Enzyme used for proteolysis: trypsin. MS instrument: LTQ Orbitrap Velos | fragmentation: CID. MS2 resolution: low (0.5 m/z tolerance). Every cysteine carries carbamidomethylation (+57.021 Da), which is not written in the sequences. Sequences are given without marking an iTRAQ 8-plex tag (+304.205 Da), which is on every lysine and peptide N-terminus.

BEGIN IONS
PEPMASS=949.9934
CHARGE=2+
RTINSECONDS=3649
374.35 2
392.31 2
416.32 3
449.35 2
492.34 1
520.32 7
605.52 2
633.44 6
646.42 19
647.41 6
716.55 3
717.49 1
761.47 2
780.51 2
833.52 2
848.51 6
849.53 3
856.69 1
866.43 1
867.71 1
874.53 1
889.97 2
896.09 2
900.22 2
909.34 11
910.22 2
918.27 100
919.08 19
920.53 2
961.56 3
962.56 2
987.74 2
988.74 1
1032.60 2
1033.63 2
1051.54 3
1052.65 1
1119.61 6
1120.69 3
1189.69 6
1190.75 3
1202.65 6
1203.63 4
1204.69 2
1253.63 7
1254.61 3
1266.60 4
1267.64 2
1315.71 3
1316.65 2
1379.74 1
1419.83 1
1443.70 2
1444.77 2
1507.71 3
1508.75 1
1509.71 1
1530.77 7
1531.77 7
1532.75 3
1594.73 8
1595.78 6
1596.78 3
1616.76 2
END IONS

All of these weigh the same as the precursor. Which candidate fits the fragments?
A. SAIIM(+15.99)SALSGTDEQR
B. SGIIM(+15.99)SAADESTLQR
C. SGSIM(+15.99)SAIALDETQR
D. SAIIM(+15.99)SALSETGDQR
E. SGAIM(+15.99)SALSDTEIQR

E, that is, SGAIM(+15.99)SALSDTEIQR. Matches among the b and y ions: 4 for A, 9 for B, 6 for C, 4 for D and 19 for E.

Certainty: 0.99
Assignments: {"416.32": "y3", "646.42": "y5", "761.47": "y6", "848.51": "y7", "961.56": "y8", "1032.60": "y9", "1119.61": "y10", "1266.60": "y11", "1507.71": "y14", "392.31": "b1", "449.35": "b2", "520.32": "b3", "633.44": "b4", "780.51": "b5", "1051.54": "b8", "1253.63": "b10", "920.53": "b7-H2O", "492.34": "a3", "647.41": "y5 M+1", "962.56": "y8 M+1", "1052.65": "b8 M+1", "1254.61": "b10 M+1", "1267.64": "y11 M+1", "1508.75": "y14 M+1"}